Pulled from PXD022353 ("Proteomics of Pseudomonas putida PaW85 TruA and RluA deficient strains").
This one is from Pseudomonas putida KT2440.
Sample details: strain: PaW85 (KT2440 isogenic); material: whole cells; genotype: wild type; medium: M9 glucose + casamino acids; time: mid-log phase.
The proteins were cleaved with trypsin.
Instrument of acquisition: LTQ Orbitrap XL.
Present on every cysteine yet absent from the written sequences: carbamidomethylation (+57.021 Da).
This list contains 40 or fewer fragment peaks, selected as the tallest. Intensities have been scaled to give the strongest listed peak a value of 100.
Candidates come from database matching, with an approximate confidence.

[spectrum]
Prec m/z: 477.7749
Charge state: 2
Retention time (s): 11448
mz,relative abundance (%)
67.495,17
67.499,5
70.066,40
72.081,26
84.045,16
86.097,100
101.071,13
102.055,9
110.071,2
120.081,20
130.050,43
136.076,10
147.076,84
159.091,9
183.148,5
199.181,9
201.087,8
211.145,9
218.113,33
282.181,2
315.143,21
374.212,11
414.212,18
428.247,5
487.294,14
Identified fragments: Imm-P = 70.07; Imm-V = 72.08; Imm-Q-NH3 = 84.05; Imm-L/I = 86.10; Imm-Q = 101.07; y1-NH3 = 130.05; y1 = 147.08; Imm-W = 159.09; LP-CO internal = 183.15; y2-NH3 = 201.09; LP internal = 211.15; y2 = 218.11; PLA internal = 282.18; b2 = 315.14; b3 = 414.21; y4 = 428.25
Proposed peptide: WQVLPLAQ
Conf.: very strong, 99%
Other contenders: -
Calculated monoisotopic mass: 953.5335 Da; Mass error: +1.9 ppm; From protein: ATP phosphoribosyltransferase regulatory subunit (hisZ, Q88DD7); Protein positions: 388-395; Observed mass: 953.535 Da